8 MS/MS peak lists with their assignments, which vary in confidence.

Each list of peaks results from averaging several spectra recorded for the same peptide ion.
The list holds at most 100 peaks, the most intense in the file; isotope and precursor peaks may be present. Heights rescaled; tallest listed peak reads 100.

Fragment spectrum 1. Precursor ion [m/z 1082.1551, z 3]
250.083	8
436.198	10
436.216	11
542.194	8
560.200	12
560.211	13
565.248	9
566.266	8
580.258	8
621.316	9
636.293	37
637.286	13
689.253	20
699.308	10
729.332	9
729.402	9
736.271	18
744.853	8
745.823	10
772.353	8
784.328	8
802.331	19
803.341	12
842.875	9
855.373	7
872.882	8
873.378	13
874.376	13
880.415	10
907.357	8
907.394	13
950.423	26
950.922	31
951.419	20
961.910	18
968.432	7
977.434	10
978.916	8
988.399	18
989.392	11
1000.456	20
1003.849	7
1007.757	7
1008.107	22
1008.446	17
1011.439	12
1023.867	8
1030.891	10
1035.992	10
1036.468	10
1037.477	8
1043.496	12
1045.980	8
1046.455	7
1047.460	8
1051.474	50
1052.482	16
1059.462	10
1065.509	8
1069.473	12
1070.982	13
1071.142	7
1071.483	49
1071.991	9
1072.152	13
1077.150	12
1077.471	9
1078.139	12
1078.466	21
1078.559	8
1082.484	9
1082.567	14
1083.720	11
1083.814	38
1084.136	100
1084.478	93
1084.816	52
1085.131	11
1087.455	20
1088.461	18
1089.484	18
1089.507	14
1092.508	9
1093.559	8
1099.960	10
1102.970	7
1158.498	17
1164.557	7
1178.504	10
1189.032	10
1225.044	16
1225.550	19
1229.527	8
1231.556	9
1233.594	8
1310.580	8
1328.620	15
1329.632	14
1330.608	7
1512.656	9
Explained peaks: 436.22 y4, 565.25 y5, 636.29 y6, 1011.44 y9, 1310.58 y12, 560.21 b5, 689.25 b6, 802.33 b7, 873.38 b8, 988.40 b9, 1087.46 b10, 1158.50 b11, 1229.53 b12, 1328.62 b13, 1070.98 y21-NH3++, 542.19 b5-H2O, 784.33 b7-H2O, 855.37 b8-H2O, 1069.47 b10-H2O, 1059.46 a10, 637.29 y6 isotope, 803.34 b7 isotope, 874.38 b8 isotope, 989.39 b9 isotope, 1088.46 b10 isotope, 1329.63 b13 isotope
Assignment: EVEDSELADVAAVSAGNNYEIGN[+0.9840]M[+15.9949]IAEAMSK - good
Order not fixed by the main ion series: E1-S5, S14-Y19, E20-G22, N23-I25, A28-K31

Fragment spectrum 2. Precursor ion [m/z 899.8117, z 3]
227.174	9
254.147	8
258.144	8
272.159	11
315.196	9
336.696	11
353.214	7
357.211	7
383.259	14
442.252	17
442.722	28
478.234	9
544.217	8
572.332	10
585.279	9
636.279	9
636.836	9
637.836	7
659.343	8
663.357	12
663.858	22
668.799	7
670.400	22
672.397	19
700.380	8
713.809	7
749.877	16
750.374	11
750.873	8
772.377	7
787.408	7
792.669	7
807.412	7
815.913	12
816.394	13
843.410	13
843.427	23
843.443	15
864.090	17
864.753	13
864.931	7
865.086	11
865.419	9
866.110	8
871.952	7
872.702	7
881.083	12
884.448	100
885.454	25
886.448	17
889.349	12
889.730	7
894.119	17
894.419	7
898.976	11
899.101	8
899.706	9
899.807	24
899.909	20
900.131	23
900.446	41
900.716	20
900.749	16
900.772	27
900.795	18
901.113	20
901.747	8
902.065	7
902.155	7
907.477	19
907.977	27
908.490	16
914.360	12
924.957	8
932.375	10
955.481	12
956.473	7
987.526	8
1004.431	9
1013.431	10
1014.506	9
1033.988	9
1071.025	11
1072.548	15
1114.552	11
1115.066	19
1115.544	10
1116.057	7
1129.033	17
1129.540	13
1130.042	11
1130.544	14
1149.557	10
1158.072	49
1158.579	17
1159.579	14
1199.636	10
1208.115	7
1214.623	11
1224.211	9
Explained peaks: 659.34 y6, 787.41 y7, 884.45 y8, 442.72 y8++, 955.48 y9, 478.23 y9++, 636.84 y12++, 749.88 y14++, 1014.51 y19++, 1071.03 y20++, 1114.55 y21++, 1158.07 y22++, 383.26 b4, 670.40 b7, 1199.64 b12, 871.95 b17++, 907.48 b18++, 585.28 y5-NH3, 1149.56 y22-NH3++, 894.12 precursor-NH3+++, 899.81 precursor+++, 750.37 y14++ isotope, 750.87 y14++ 2nd isotope, 885.45 y8 isotope, 886.45 y8 2nd isotope, 900.13 precursor+++ isotope, 907.98 b18++ isotope, 908.49 b18++ 2nd isotope, 956.47 y9 isotope, 1115.07 y21++ isotope, 1158.58 y22++ isotope
Assignment: GLIVSSLENGTKPEFGLAPQGVEQAR - firm
Order not fixed by the main ion series: G1-V4, E8-K12, P13-E14, F15-L17, G21-R26

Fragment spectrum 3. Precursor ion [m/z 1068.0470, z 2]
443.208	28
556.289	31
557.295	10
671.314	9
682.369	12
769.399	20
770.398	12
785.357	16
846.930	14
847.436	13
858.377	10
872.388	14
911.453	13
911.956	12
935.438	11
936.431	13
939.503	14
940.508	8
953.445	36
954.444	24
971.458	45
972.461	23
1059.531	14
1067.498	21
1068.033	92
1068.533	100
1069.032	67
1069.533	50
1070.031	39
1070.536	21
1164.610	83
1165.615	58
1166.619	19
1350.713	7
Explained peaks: 682.37 y6, 769.40 y7, 939.50 y9, 1164.61 y11, 1350.71 y13, 846.93 y16++, 911.45 y17++, 443.21 b4, 556.29 b5, 671.31 b6, 785.36 b7, 872.39 b8, 971.46 b9, 953.45 b9-H2O, 1068.03 precursor++, 557.30 b5 isotope, 770.40 y7 isotope, 847.44 y16++ isotope, 911.96 y17++ isotope, 940.51 y9 isotope, 954.44 b9-H2O isotope, 972.46 b9 isotope, 1068.53 precursor++ isotope, 1069.03 precursor++ 2nd isotope, 1069.53 precursor++ 3rd isotope, 1165.62 y11 isotope, 1166.62 y11 2nd isotope
Assignment: EAIEIN[+0.9840]NSVPQGLSSSIFTK - fair / EAIEINN[+0.9840]SVPQGLSSSIFTK - speculative
The fragments leave the site open.

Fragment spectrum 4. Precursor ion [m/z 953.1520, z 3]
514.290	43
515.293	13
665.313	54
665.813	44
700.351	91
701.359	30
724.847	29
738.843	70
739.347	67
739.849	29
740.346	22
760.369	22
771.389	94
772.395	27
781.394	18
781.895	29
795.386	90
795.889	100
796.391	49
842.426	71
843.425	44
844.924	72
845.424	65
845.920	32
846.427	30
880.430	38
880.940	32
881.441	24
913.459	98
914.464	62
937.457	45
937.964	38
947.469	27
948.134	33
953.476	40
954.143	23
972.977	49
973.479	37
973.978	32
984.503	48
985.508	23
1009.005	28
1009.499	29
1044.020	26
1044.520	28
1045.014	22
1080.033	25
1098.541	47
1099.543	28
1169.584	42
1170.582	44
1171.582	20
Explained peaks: 514.29 y4, 700.35 y6, 771.39 y7, 842.43 y8, 913.46 y9, 984.50 y10, 1098.54 y11, 1169.58 y12, 665.31 b12++, 738.84 b13++, 795.39 b14++, 844.92 b15++, 880.43 b16++, 937.46 b17++, 972.98 b18++, 1044.02 b20++, 947.47 precursor-NH3+++, 515.29 y4 isotope, 665.81 b12++ isotope, 701.36 y6 isotope, 739.35 b13++ isotope, 739.85 b13++ 2nd isotope, 740.35 b13++ 3rd isotope, 772.40 y7 isotope, 795.89 b14++ isotope, 796.39 b14++ 2nd isotope, 843.43 y8 isotope, 845.42 b15++ isotope, 845.92 b15++ 2nd isotope, 846.43 b15++ 3rd isotope, 880.94 b16++ isotope, 881.44 b16++ 2nd isotope, 914.46 y9 isotope, 937.96 b17++ isotope, 973.48 b18++ isotope, 973.98 b18++ 2nd isotope, 985.51 y10 isotope, 1044.52 b20++ isotope, 1045.01 b20++ 2nd isotope, 1099.54 y11 isotope, 1170.58 y12 isotope, 1171.58 y12 2nd isotope
Assignment: GLPLC[+57.0215]HSVHAEQFLVANAAAAGEPELR - good
Order not fixed by the main ion series: G1-Q12, G22-E23, P24-R27

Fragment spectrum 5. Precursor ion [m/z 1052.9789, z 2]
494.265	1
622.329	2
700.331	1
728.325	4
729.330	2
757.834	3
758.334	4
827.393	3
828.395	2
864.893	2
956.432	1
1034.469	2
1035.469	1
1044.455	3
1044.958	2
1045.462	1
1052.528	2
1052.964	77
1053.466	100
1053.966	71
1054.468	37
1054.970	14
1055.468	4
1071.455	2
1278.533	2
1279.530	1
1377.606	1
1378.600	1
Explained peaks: 494.27 y4, 622.33 y5, 1034.47 y9, 1278.53 y11, 1377.61 y12, 757.83 y13++, 864.89 y15++, 728.33 b7, 827.39 b8, 956.43 b9, 1071.46 b10, 700.33 a7, 1044.46 precursor-NH3++, 1052.96 precursor++, 729.33 b7 isotope, 758.33 y13++ isotope, 828.40 b8 isotope, 1035.47 y9 isotope, 1044.96 precursor-NH3++ isotope, 1045.46 precursor-NH3++ 2nd isotope, 1053.47 precursor++ isotope, 1053.97 precursor++ 2nd isotope, 1054.47 precursor++ 3rd isotope, 1279.53 y11 isotope, 1378.60 y12 isotope
Assignment: GGFDTIHVEDSMGHQFATR - good
Order not fixed by the main ion series: G1-D4, T5-I6, S11-H14, F16-R19

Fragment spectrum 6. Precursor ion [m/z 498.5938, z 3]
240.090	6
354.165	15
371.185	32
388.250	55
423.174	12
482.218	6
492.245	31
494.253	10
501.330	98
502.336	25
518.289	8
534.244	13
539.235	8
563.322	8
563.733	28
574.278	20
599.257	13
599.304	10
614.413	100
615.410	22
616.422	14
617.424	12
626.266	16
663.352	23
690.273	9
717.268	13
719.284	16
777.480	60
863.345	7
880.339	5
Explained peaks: 388.25 y4, 501.33 y5, 614.41 y6, 777.48 y7, 371.19 b3, 717.27 b6, 880.34 b7, 240.09 b2-H2O, 354.17 b3-NH3, 482.22 b4-H2O, 539.24 b5-H2O, 502.34 y5 isotope, 615.41 y6 isotope, 616.42 y6 2nd isotope, 617.42 y6 3rd isotope
Assignment: EQLEGC[+57.0215]YLLAGIK - good
Order not fixed by the main ion series: E1-L3, E4-C6, A10-K13

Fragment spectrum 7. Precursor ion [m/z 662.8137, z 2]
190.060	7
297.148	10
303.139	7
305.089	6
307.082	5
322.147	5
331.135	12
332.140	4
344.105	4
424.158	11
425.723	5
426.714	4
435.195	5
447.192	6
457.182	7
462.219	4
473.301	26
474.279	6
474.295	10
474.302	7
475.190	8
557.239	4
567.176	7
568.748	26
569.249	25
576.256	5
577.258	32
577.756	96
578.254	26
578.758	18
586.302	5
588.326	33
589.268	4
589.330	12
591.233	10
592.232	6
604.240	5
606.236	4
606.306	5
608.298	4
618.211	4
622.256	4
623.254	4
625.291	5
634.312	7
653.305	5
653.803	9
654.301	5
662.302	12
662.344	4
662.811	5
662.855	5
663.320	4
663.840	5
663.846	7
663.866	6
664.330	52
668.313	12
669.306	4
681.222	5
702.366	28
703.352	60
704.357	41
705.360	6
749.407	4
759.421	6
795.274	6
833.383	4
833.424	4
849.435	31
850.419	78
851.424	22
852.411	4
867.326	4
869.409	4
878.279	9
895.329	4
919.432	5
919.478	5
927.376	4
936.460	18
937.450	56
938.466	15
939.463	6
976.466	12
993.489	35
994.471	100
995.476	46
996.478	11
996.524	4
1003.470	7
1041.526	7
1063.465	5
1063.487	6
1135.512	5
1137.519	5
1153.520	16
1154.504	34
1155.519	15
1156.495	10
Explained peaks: 473.30 y4, 588.33 y5, 703.35 y6, 850.42 y7, 937.45 y8, 994.47 y9, 1154.50 y10, 577.76 y10++, 331.14 b3, 475.19 b5, 622.26 b6, 833.38 y7-NH3, 919.43 y8-H2O, 976.47 y9-H2O, 568.75 y10-H2O++, 625.29 y11-H2O++, 457.18 b5-H2O, 604.24 b6-H2O, 303.14 a3, 447.19 a5, 653.80 precursor-H2O++, 662.81 precursor++, 305.09 int C[+57.0215]GS, 332.14 b3 isotope, 474.30 y4 isotope, 569.25 y10-H2O++ isotope, 578.25 y10++ isotope, 578.76 y10++ 2nd isotope, 589.33 y5 isotope, 654.30 precursor-H2O++ isotope, 663.32 precursor++ isotope, 704.36 y6 isotope, 705.36 y6 2nd isotope, 851.42 y7 isotope, 938.47 y8 isotope, 939.46 y8 2nd isotope, 995.48 y9 isotope, 996.48 y9 2nd isotope, 1155.52 y10 isotope
Assignment: GLC[+57.0215]GSFN[+0.9840]N[+0.9840]NVLK - fair / GLC[+57.0215]GSFN[+0.9840]NN[+0.9840]VLK - speculative
The fragments leave the site open.

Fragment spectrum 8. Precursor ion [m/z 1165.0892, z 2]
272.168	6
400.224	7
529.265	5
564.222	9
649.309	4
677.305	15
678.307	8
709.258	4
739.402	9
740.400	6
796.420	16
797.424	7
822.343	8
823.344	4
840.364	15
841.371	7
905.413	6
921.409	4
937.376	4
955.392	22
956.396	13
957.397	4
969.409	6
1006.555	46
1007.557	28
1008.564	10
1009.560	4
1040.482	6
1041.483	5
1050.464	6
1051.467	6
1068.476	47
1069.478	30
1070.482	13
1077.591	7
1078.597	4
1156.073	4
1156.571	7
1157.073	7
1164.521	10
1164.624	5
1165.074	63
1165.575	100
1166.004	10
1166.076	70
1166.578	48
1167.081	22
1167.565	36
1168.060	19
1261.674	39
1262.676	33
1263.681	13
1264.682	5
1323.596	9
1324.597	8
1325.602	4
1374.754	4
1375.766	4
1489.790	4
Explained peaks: 272.17 y2, 400.22 y4, 529.27 y5, 739.40 y7, 796.42 y8, 1006.56 y10, 1077.59 y11, 1261.67 y13, 1374.75 y14, 1489.79 y15, 564.22 b5, 677.31 b6, 840.36 b7, 955.39 b8, 1068.48 b9, 1323.60 b12, 937.38 b8-H2O, 1050.46 b9-H2O, 649.31 a6, 1040.48 a9, 1156.07 precursor-H2O++, 1156.57 precursor-NH3++, 1165.07 precursor++, 678.31 b6 isotope, 740.40 y7 isotope, 797.42 y8 isotope, 841.37 b7 isotope, 956.40 b8 isotope, 957.40 b8 2nd isotope, 1007.56 y10 isotope, 1008.56 y10 2nd isotope, 1009.56 y10 3rd isotope, 1041.48 a9 isotope, 1051.47 b9-H2O isotope, 1069.48 b9 isotope, 1070.48 b9 2nd isotope, 1078.60 y11 isotope, 1157.07 precursor-NH3++ isotope, 1165.58 precursor++ isotope, 1166.08 precursor++ 2nd isotope, 1166.58 precursor++ 3rd isotope, 1262.68 y13 isotope, 1263.68 y13 2nd isotope, 1264.68 y13 3rd isotope, 1324.60 b12 isotope, 1325.60 b12 2nd isotope, 1375.77 y14 isotope
Assignment: FVDSDLYDLPSAPLGPLEGAPR - firm
Order not fixed by the main ion series: F1-D5, P10-S11, P13-L14, P16-L17, G19-A20, P21-R22

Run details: Source species: Zea mays. How were the ions fragmented? By CID.